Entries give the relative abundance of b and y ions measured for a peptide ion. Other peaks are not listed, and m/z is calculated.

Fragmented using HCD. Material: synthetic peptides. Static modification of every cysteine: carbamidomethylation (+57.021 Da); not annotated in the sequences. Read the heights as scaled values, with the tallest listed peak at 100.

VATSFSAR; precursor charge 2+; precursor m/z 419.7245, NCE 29
* {739.3734, 35} "y7"
* {668.3362, 100} "y6"
* {567.2885, 37} "y5"
* {480.2565, 27} "y4"
* {334.6718, 7} "y6++"
* {333.1881, 12} "y3"
* {284.1479, 2} "y5++"
* {272.1605, 5} "b3"
* {246.1561, 2} "y2"
* {175.1190, 3} "y1"
* {171.1128, 38} "b2"

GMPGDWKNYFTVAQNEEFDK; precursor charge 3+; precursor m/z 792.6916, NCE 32
* {1604.7228, 3} "y13"
* {1490.6798, 3} "y12"
* {1327.6165, 9} "y11"
* {1297.5670, 3} "b11"
* {1196.5193, 3} "b10"
* {1180.5481, 33} "y10"
* {1094.5027, 15} "y18++"
* {1079.5004, 31} "y9"
* {1049.4509, 7} "b9"
* {1045.9763, 2} "y17++"
* {1017.4656, 3} "y16++"
* {980.4319, 100} "y8"
* {959.9521, 3} "y15++"
* {909.3948, 36} "y7"
* {886.3876, 3} "b8"
* {866.9125, 3} "y14++"
* {781.3363, 47} "y6"
* {772.3447, 4} "b7"
* {667.2933, 16} "y5"
* {649.2872, 8} "b11++"
* {590.7776, 10} "y10++"
* {540.2538, 4} "y9++"
* {538.2507, 21} "y4"
* {525.2291, 2} "b9++"
* {455.2010, 4} "y7++"
* {409.2082, 28} "y3"
* {262.1397, 18} "y2"
* {189.0692, 8} "b2"
* {147.1128, 11} "y1"

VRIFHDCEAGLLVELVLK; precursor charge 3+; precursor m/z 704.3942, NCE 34
* {1298.6310, 11} "b11"
* {983.6500, 16} "y9"
* {876.9587, 13} "b15++"
* {820.4167, 47} "b14++"
* {813.5444, 24} "y7"
* {768.4152, 27} "b6"
* {755.8954, 20} "b13++"
* {706.3612, 56} "b12++"
* {700.4603, 31} "y6"
* {653.3882, 24} "b5"
* {649.8192, 80} "b11++"
* {601.3920, 13} "y5"
* {593.2771, 100} "b10++"
* {564.7664, 38} "b9++"
* {529.2478, 73} "b8++"
* {516.3293, 27} "b4"
* {472.3493, 11} "y4"
* {464.7265, 42} "b7++"
* {384.7112, 42} "b6++"
* {359.2653, 22} "y3"
* {327.1977, 11} "b5++"
* {260.1969, 31} "y2"
* {147.1128, 38} "y1"

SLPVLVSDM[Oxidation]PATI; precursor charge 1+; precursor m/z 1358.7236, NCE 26
* {1227.6289, 19} "b12"
* {1158.6075, 62} "y11"
* {1126.5813, 16} "b11"
* {1055.5442, 4} "b10"
* {962.4863, 23} "y9"
* {958.4914, 100} "b9"
* {849.4022, 25} "y8"
* {811.4560, 28} "b8"
* {750.3339, 38} "y7"
* {696.4291, 9} "b7"
* {663.3018, 6} "y6"
* {609.3970, 44} "b6"
* {548.2748, 40} "y5"
* {510.3286, 35} "b5"
* {401.2395, 67} "y4"
* {397.2445, 16} "b4"
* {298.1761, 4} "b3"
* {233.1496, 3} "y2"

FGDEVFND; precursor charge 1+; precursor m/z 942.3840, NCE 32
* {809.3464, 1} "b7"
* {695.3035, 4} "b6"
* {548.2351, 28} "b5"
* {494.2245, 2} "y4"
* {449.1667, 91} "b4"
* {395.1561, 14} "y3"
* {320.1241, 100} "b3"
* {248.0877, 24} "y2"
* {205.0972, 13} "b2"

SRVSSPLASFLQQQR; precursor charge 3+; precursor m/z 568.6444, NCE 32
* {1145.6313, 4} "b11"
* {1090.6003, 2} "y9"
* {1032.5472, 23} "b10"
* {977.5163, 29} "y8"
* {906.4792, 50} "y7"
* {885.4789, 32} "b9"
* {819.4471, 31} "y6"
* {798.4468, 35} "b8"
* {727.4097, 55} "b7"
* {672.3787, 94} "y5"
* {637.3486, 3} "b12++"
* {614.3256, 2} "b6"
* {559.2947, 100} "y4"
* {517.2729, 49} "b5"
* {453.7432, 1} "y7++"
* {443.2431, 10} "b9++"
* {431.2361, 38} "y3"
* {430.2408, 3} "b4"
* {410.2272, 5} "y6++"
* {399.7271, 16} "b8++"
* {364.2085, 9} "b7++"
* {336.6930, 9} "y5++"
* {307.6665, 62} "b6++"
* {303.1775, 17} "y2"
* {280.1510, 3} "y4++"
* {244.1404, 1} "b2"
* {175.1190, 15} "y1"

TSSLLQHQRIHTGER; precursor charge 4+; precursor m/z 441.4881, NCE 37
* {787.9291, 9} "y13++"
* {744.4131, 20} "y12++"
* {712.3737, 15} "y6"
* {687.8711, 100} "y11++"
* {631.3290, 78} "y10++"
* {599.2896, 23} "y5"
* {567.2997, 100} "y9++"
* {554.6325, 3} "y14+++"
* {498.7703, 46} "y8++"
* {496.6112, 4} "y12+++"
* {462.2307, 32} "y4"
* {458.9165, 10} "y11+++"
* {434.7410, 18} "y7++"
* {378.5356, 13} "y9+++"
* {361.1830, 17} "y3"
* {189.0870, 19} "b2"
* {175.1190, 41} "y1"

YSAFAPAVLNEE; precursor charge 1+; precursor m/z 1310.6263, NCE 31
* {920.4876, 6} "b9"
* {842.4254, 12} "y8"
* {807.4036, 14} "b8"
* {771.3883, 100} "y7"
* {708.3351, 17} "b7"
* {637.2980, 11} "b6"
* {603.2985, 9} "y5"
* {540.2453, 14} "b5"
* {504.2300, 19} "y4"
* {469.2082, 14} "b4"
* {391.1460, 10} "y3"
* {322.1397, 14} "b3"
* {277.1030, 4} "y2"
* {251.1026, 4} "b2"